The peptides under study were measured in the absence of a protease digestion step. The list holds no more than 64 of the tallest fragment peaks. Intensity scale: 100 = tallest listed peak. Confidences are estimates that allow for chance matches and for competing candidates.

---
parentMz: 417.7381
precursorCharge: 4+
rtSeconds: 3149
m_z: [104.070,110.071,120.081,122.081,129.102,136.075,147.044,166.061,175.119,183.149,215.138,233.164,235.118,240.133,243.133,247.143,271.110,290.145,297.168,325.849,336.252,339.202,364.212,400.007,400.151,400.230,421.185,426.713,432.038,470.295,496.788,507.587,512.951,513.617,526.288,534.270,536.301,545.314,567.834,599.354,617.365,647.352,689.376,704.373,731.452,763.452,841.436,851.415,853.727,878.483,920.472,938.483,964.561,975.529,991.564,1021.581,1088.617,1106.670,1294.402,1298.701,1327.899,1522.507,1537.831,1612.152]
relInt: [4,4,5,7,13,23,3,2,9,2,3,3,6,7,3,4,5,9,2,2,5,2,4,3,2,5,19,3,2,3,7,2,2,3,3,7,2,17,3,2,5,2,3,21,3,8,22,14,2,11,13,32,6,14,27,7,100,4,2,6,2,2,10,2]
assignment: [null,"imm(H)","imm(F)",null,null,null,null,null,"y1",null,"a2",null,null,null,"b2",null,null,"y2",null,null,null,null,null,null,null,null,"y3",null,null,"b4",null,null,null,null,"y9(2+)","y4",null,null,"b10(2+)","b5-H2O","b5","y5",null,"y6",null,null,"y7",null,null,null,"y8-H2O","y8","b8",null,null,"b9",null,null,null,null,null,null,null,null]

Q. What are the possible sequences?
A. LEKVFIPHGLIMDR
Certainty: almost certain

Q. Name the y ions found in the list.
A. y1, y2, y3, y4, y5, y6, y7, y8 and y9.

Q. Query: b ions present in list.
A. b2, b4, b5, b8, b9 and b10.

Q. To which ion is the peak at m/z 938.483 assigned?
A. It is y8 at m/z 938.483: the last 8 residues (PHGLIMDR), charge 1+.

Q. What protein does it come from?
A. Hypoxanthine-guanine phosphoribosyltransferase (HPRT1, Q3SZ18), residues 32 to 45 (not unique: other genes encoding it, 2).